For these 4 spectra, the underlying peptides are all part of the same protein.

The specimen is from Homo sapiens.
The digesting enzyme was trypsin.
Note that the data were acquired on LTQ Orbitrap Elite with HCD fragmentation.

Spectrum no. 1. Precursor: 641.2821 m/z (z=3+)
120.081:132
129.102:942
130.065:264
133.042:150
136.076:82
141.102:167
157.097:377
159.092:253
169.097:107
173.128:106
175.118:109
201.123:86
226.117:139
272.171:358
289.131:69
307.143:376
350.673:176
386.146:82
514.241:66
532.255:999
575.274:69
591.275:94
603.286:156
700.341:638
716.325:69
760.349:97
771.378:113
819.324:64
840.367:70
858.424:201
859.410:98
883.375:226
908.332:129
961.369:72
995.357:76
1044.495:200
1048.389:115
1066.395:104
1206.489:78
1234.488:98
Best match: (carb)-LSC(cam)SYSHWSAPAPQC(cam)K (prob. 0.90)
Fragment ions: 129.102 is a1 | 133.042 is immonium C(cam) | 136.076 is immonium Y | 141.102 is AP-28 internal | 157.097 is b1 | 159.092 is immonium W | 169.097 is AP internal | 226.117 is b2-18 | 289.131 is y2-18 | 307.143 is y2 | 350.673 is y6^2+ | 386.146 is b3-18 | 514.241 is y9-17^2+ | 532.255 is y4 | 591.275 is y10^2+ | 603.286 is y5 | 700.341 is y6 | 716.325 is y12^2+ | 771.378 is y7 | 858.424 is y8 | 883.375 is y15^2+ | 1044.495 is y9

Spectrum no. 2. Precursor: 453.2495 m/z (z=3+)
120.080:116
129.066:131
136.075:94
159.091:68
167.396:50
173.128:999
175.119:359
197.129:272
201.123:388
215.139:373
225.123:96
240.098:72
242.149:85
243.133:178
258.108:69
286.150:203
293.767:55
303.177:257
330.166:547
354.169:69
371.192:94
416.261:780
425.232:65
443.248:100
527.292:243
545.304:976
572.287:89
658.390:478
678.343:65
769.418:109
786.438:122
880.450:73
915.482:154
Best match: SLEIEQLELQR (prob. 0.99)
Fragment ions: 173.128 is a2 | 175.119 is y1 | 201.123 is b2 | 215.139 is LE-28 internal | 225.123 is LE-18 internal | 240.098 is EQ-18 internal | 242.149 is QL internal | 243.133 is LE internal | 258.108 is EQ internal | 286.150 is y2-17 | 303.177 is y2 | 330.166 is b3 | 371.192 is IEQ internal | 416.261 is y3 | 425.232 is b4-18 | 443.248 is b4 | 527.292 is y4-18 | 545.304 is y4 | 572.287 is b5 | 658.390 is y5 | 769.418 is y6-17 | 786.438 is y6 | 915.482 is y7

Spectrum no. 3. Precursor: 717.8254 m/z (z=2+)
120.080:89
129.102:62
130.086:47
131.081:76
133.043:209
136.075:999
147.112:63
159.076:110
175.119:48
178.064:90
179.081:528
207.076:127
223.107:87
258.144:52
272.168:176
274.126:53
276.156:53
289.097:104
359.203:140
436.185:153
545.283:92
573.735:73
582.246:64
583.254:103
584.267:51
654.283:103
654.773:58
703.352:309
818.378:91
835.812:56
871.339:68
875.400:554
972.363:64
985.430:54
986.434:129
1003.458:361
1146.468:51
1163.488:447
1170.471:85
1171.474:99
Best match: SAIC(cam)QGDGTWSPR (prob. 0.99)
Fragment ions: 131.081 is a2 | 133.043 is immonium C(cam) | 159.076 is b2 | 175.119 is y1 | 272.168 is y2 | 289.097 is C(cam)Q internal | 359.203 is y3 | 545.283 is y4 | 573.735 is y10-17^2+ | 582.246 is y10^2+ | 703.352 is y6 | 818.378 is y7 | 875.400 is y8 | 986.434 is y9-17 | 1003.458 is y9

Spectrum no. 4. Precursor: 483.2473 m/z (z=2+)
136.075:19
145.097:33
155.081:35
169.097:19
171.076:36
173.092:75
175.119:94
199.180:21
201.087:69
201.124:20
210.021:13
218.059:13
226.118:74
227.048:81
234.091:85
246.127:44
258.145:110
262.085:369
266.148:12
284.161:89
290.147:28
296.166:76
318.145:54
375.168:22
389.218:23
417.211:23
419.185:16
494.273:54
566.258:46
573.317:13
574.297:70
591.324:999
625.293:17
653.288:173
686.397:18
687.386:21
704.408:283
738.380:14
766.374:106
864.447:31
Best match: TC(cam)LPGYVR (prob. 0.99)
Fragment ions: 136.075 is immonium Y | 155.081 is PG internal | 175.119 is y1 | 234.091 is a2 | 262.085 is b2 | 296.166 is y5^2+ | 318.145 is PGY internal | 375.168 is b3 | 417.211 is PGYV internal | 494.273 is y4 | 574.297 is y5-17 | 591.324 is y5 | 687.386 is y6-17 | 704.408 is y6 | 864.447 is y7

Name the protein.
C4b-binding protein alpha chain (C4BPA, P04003).

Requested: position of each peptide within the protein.
TCLPGYVR (80-87), SAICQGDGTWSPR (406-418), LSCSYSHWSAPAPQCK (466-481), SLEIEQLELQR (575-585).

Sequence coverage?
48 of its 597 residues (8%).